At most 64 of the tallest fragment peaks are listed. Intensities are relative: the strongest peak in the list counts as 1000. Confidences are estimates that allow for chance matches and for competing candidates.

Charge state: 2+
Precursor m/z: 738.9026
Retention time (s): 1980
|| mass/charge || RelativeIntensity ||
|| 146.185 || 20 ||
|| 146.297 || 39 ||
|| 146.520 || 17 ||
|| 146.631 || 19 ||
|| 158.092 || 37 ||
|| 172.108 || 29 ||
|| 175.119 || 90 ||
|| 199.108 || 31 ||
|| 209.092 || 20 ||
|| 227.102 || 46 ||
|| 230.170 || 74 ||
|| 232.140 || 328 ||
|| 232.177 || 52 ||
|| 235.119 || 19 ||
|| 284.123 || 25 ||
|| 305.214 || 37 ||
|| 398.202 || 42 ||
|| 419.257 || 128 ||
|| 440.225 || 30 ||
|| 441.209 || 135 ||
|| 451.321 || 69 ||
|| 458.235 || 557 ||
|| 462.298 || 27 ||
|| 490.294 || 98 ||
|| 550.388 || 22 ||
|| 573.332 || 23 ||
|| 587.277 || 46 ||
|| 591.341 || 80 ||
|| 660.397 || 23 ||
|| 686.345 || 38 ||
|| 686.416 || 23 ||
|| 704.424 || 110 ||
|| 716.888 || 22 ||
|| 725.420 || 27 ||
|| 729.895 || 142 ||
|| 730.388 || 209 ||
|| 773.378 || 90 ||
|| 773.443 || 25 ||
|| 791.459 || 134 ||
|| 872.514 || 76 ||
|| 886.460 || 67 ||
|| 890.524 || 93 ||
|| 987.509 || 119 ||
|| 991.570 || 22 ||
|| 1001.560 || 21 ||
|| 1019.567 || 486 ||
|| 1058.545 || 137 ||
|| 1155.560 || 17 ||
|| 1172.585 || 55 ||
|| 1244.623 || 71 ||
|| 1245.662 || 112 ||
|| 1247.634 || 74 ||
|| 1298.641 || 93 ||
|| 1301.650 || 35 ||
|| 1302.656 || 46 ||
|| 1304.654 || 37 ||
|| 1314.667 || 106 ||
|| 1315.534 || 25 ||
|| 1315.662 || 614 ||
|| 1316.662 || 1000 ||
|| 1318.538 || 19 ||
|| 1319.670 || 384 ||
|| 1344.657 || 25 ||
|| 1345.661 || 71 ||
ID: [+304.2071]-NATLSVEPEGR [near certain]
Chemical formula: C56[13C]7H106N16[15N]2O22 | Calculated monoisotopic mass: 1475.7905 Da | Bonds covered: 9 of 10 | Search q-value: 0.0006 | Organism: Mus musculus | Observed mass: 1475.791 Da | Order not fixed by the main ion series: P8-E9
Fragment assignments:
158.092  y1-17
175.119  y1
199.108  internal-EP-28
209.092  internal-EP-18
227.102  internal-EP
232.140  y2
284.123  internal-PEG
305.214  cleaved tag
419.257  b1
440.225  y4-18
441.209  y4-17
458.235  y4
462.298  a2
490.294  b2
573.332  b3-18
587.277  y5
591.341  b3
686.345  y6
686.416  b4-18
704.424  b4
729.895  parent-18^2
730.388  parent-17^2
773.378  y7
773.443  b5-18
791.459  b5
872.514  b6-18
886.460  y8
890.524  b6
987.509  y9
991.570  a7
1001.560  b7-18
1019.567  b7
1058.545  y10
1245.662  b9

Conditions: Sample source (organism): Mus musculus. Sample details: extract: streptavidin-enriched biotinylated proteins; fraction: fraction 2. Proteins were digested with trypsin. The data were collected using HCD fragmentation.